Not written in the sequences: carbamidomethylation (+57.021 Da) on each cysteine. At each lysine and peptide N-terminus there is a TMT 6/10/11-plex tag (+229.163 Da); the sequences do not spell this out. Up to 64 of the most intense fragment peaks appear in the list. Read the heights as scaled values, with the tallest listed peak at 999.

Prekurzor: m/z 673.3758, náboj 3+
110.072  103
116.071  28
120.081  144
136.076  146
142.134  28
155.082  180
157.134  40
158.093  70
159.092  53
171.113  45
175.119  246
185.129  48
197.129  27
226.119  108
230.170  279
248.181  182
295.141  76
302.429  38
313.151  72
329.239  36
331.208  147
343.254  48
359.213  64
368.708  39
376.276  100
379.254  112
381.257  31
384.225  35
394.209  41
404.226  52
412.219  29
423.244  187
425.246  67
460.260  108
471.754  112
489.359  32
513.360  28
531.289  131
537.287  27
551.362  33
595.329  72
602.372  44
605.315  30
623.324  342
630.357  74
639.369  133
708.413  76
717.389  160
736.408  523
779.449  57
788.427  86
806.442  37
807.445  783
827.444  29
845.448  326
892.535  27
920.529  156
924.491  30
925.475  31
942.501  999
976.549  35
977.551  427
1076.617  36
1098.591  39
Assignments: {"175.119": "y1", "331.208": "y3", "531.289": "y5", "630.357": "y6", "717.389": "y7", "788.427": "y8", "845.448": "y9", "942.501": "y10", "471.754": "y10^2", "1098.591": "y12", "359.213": "b1", "460.260": "b2", "623.324": "b3", "736.408": "b4", "807.445": "b5", "920.529": "b6", "977.551": "b7", "1076.617": "b8", "158.093": "y1-NH3", "827.444": "y9-H2O", "924.491": "y10-H2O", "925.475": "y10-NH3", "605.315": "b3-H2O", "595.329": "a3", "708.413": "a4", "779.449": "a5", "892.535": "a6", "155.082": "internal PG", "157.134": "internal LA-CO", "171.113": "internal LG", "185.129": "internal LA", "197.129": "internal VP", "226.119": "internal PGA", "313.151": "internal PGAS", "412.219": "internal PGASV", "136.076": "imm. Y", "230.170": "intact tag"}
Call: ETYLALGVPGASVAEGVR - confident
Theoretical neutral mass: 2017.1047 Da
Explained intensity: 78%
Bonds covered: 15 of 17
Order not fixed by the main ion series: A14-E15, G16-V17

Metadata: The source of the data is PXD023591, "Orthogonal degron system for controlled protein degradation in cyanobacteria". Biological source: Synechococcus elongatus PCC 7942 = FACHB-805. Sample details: strain: PCC 7942; method: TMT labelling, nanoLC-MS/MS Q Exactive HF-X, HCD DDA; mixed conditions: uninduced, 2 h induced, 4 h induced degron system (3 replicates each). Proteins were digested with trypsin.